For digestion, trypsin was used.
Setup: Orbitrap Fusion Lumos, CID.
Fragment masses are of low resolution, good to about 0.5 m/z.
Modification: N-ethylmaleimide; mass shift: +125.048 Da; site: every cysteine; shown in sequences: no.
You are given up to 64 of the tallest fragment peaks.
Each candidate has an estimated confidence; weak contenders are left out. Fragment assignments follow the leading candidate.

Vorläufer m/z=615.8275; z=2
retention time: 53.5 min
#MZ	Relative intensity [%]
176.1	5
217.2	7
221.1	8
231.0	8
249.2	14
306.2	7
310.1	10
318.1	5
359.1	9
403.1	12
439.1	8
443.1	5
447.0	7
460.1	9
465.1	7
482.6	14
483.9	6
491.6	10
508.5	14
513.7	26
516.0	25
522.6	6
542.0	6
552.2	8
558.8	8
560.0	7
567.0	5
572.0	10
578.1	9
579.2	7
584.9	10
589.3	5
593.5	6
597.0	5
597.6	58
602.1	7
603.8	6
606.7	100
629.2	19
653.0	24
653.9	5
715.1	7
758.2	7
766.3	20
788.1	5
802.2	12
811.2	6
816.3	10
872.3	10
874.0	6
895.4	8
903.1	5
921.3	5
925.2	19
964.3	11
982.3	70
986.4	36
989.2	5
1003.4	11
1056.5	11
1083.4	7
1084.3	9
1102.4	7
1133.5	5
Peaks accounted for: {"403.1": "y3", "516.0": "y4", "629.2": "y5", "758.2": "y6", "872.3": "y7", "986.4": "y8", "1133.5": "y9", "359.1": "b3", "602.1": "b5", "715.1": "b6", "1056.5": "b9", "811.2": "b7-NH3", "606.7": "prec-H2O++"}
Best match: PFNNEILLDR
P(correct): 99%
Mods: none
Chemical formula: C55H87N15O17
Calculated monoisotopic mass: 1229.6404 Da
Share of listed intensity explained: 31%
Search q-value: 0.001
Measured neutral mass: 1229.640 Da
Residues the ladder does not order: L8-D9